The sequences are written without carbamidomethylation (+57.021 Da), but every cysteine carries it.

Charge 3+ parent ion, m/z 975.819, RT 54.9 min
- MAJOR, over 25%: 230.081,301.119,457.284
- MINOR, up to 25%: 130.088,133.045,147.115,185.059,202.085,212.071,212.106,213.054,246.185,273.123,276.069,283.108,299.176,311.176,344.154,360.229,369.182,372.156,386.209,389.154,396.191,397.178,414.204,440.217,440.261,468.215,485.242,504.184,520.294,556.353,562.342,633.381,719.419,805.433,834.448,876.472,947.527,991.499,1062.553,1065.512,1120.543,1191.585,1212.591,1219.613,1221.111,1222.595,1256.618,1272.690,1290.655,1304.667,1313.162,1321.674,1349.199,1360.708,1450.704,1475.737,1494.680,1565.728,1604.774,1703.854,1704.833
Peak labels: {"y(1) +K": 147.115, "y(2) +V": 246.185, "y(3) +N": 360.229, "y(4) +P": 457.284, "y(5) +V": 556.353, "y(6) +Y": 719.419, "y(7) +D": 834.448, "y(8) +L": 947.527, "y(9) +D": 1062.553, "y(10) +C": 1222.595, "y(11) +V": 1321.674, "y(12) +E": 1450.704, "y(13) +D": 1565.728, "y(18)^2": 1065.512, "y(21)^2 +PTI": 1221.111, "y(22)^2 +A": 1256.618, "y(23)^2 +I": 1313.162, "b(2) +DN": 230.081, "b(3) +A": 301.119, "b(4) +I": 414.204, "b(5) +A": 485.242, "b(13)": 1360.708, "b(14) +D": 1475.737, "b(15) +E": 1604.774, "b(16) +V": 1703.854, "y(1)-NH3": 130.088, "y(4)-NH3": 440.261, "y(21)-NH3^2": 1212.591, "b(2)-H2O": 212.071, "b(2)-NH3": 213.054, "b(3)-H2O": 283.108, "b(4)-H2O": 396.191, "b(4)-NH3": 397.178, "b(5)-NH3": 468.215, "a(2)": 202.085, "a(3)": 273.123, "a(4)": 386.209, "PN internal": 212.106, "CD internal": 276.069, "NAI internal": 299.176, "VPN internal": 311.176, "EVC internal": 389.154, "DEVC internal": 504.184, "PTIHL internal": 562.342, "Imm-C(cam)": 133.045}
Top candidate: DNAIAPTIHLNEADEVCDLDYVPNVK, very strong, 99%
Mods: only the fixed ones | Monoisotopic mass: 2924.3862 Da | Backbone bonds with an ion: 18 of 25 | From protein: 3-oxoacyl-[acyl-carrier-protein] synthase 2 (fabF, A0A1D2KUI8) | Species: Brochothrix thermosphacta | Residues the ladder does not order: D1-N2, P6-I8, H9-A13

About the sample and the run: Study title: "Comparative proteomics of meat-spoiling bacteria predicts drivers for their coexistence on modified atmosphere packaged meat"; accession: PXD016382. Recorded for this sample: material: bacterial cells; medium: meat simulation medium; time: exponential growth phase. The protein sample was treated with trypsin for digestion. Instrument and fragmentation method: Q Exactive HF-X, HCD.